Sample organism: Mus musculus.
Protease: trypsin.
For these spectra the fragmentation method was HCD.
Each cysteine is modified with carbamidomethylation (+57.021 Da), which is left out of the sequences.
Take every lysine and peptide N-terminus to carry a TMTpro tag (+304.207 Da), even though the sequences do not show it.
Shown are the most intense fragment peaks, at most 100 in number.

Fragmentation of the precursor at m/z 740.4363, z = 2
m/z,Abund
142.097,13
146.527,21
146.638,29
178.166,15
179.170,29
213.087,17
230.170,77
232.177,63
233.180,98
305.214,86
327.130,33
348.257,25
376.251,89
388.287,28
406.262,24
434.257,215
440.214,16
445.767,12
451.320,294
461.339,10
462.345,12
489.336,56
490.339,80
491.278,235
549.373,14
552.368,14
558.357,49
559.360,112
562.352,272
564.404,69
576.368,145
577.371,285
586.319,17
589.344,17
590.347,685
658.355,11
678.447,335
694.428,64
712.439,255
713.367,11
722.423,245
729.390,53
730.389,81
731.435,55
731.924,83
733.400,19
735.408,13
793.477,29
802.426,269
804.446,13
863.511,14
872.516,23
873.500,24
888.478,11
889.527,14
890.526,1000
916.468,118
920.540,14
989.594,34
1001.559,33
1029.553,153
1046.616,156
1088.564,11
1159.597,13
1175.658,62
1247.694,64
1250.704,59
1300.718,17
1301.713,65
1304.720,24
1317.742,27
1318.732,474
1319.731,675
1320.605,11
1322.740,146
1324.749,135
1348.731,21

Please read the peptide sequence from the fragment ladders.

Precursor m/z 740.4363, charge 2+, neutral mass 1478.858 Da.

y series read C-terminus first; origin at water plus a proton (19.018):
y1 451.320: +432.302 = K(+304.21)
y2 564.404: +113.084 = L/I
y3 678.447: +114.043 = N
y4 793.477: +115.030 = D
y5 890.526: +97.049 = P
y6 989.594: +99.068 = V
y7 1046.616: +57.022 = G
Gap between the last y ion and the whole peptide (MH+): 433.25 = E with the terminal +304.21

b series read N-terminus first; origin at a proton (1.007):
b1 434.257: +433.250 = E with the terminal +304.21
b2 491.278: +57.021 = G
b3 590.347: +99.069 = V
b5 802.426: +212.079 = maybe D + P; order not shown
b6 916.468: +114.042 = N
b7 1029.553: +113.085 = L/I
The whole peptide (MH+ - H2O) lies 432.30 above the last b ion, matching K(+304.21)

Assigned peptide EGVPDNIK, theoretical mass 1478.859 Da. The masses do not tell L from I, so that choice is not read from the ladders.

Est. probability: 0.99
Peaks accounted for: 213.087: internal PD; 305.214: whole tag; 327.130: internal PDN; 406.262: a1+; 434.257: b1+; 440.214: internal PDNI; 445.767: y5++; 451.320: y1+; 491.278: b2+; 562.352: a3+; 564.404: y2+; 590.347: b3+; 678.447: y3+; 731.435: precursor-H2O++; 731.924: precursor-NH3++; 793.477: y4+; 802.426: b5+; 872.516: y5-H2O+; 873.500: y5-NH3+; 888.478: a6+; 890.526: y5+; 916.468: b6+; 989.594: y6+; 1001.559: a7+; 1029.553: b7+; 1046.616: y7+